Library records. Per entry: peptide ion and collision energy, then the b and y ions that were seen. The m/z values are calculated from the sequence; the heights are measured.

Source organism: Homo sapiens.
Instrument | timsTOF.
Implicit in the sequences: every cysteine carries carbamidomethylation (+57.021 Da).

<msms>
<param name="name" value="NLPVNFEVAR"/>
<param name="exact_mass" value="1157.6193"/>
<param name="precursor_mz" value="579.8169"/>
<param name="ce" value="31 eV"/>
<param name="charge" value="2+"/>
<peak_list>
  <ion mz="931.500" I="100" label="y(8)"/>
  <ion mz="735.378" I="69" label="y(6)"/>
  <ion mz="834.447" I="42" label="y(7)"/>
  <ion mz="474.267" I="37" label="y(4)"/>
  <ion mz="621.336" I="35" label="y(5)"/>
  <ion mz="228.134" I="34" label="b(2)"/>
  <ion mz="345.224" I="29" label="y(3)"/>
  <ion mz="325.187" I="26" label="b(3)"/>
  <ion mz="1044.584" I="17" label="y(9)"/>
  <ion mz="685.367" I="16" label="b(6)"/>
  <ion mz="814.409" I="14" label="b(7)"/>
  <ion mz="913.478" I="7" label="b(8)"/>
</peak_list>
</msms>

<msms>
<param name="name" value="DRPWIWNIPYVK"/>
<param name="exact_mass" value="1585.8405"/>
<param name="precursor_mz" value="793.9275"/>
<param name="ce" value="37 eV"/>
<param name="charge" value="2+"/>
<peak_list>
  <ion mz="506.297" I="100" label="y(4)"/>
  <ion mz="246.181" I="85" label="y(2)"/>
  <ion mz="1081.558" I="72" label="b(8)"/>
  <ion mz="668.352" I="63" label="b(5)"/>
  <ion mz="272.135" I="55" label="b(2)"/>
  <ion mz="854.431" I="55" label="b(6)"/>
  <ion mz="919.504" I="54" label="y(7)"/>
  <ion mz="1341.674" I="51" label="b(10)"/>
  <ion mz="409.245" I="48" label="y(3)"/>
  <ion mz="619.381" I="46" label="y(5)"/>
  <ion mz="968.474" I="45" label="b(7)"/>
  <ion mz="555.267" I="32" label="b(4)"/>
</peak_list>
</msms>

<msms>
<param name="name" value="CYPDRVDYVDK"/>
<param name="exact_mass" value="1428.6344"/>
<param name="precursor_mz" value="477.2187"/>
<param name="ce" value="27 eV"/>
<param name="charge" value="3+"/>
<peak_list>
  <ion mz="553.777" I="100" label="y(9)++"/>
  <ion mz="262.140" I="23" label="y(2)"/>
  <ion mz="635.309" I="20" label="y(10)++"/>
  <ion mz="447.738" I="11" label="y(7)++"/>
  <ion mz="505.251" I="10" label="y(8)++"/>
  <ion mz="894.468" I="9" label="y(7)"/>
  <ion mz="524.271" I="7" label="y(4)"/>
  <ion mz="639.298" I="7" label="y(5)"/>
  <ion mz="324.101" I="6" label="b(2)"/>
  <ion mz="906.377" I="4" label="b(7)"/>
</peak_list>
</msms>